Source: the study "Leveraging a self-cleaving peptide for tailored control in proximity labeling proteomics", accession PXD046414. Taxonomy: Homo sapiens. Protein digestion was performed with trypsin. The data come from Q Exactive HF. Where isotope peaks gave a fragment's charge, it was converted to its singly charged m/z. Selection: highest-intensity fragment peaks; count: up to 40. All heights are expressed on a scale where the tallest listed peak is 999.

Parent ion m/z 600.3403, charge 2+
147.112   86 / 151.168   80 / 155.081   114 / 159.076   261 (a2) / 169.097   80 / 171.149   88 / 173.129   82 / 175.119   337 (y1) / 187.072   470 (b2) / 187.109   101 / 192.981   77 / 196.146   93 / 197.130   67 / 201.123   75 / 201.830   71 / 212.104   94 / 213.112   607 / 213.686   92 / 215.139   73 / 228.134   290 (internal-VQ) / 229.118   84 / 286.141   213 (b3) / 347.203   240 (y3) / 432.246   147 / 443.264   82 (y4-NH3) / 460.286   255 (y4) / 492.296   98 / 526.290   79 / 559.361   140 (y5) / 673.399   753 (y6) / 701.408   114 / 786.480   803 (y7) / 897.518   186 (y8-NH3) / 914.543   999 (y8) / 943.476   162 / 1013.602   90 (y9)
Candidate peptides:
- DAVQLNVIATR (confident, 99%)
Modified residues: none
Calculated monoisotopic mass: 1198.6670 Da
Error: -0.8 ppm
Matched intensity: 67%
Bonds covered: 8 of 10
Protein: Fatty acyl-CoA reductase 1 (FAR1, Q8WVX9)
Position in protein: 123-133
Protein's organism: Homo sapiens
Neutral mass: 1198.666 Da
Stretches of unproven order: D1-A2, A9-T10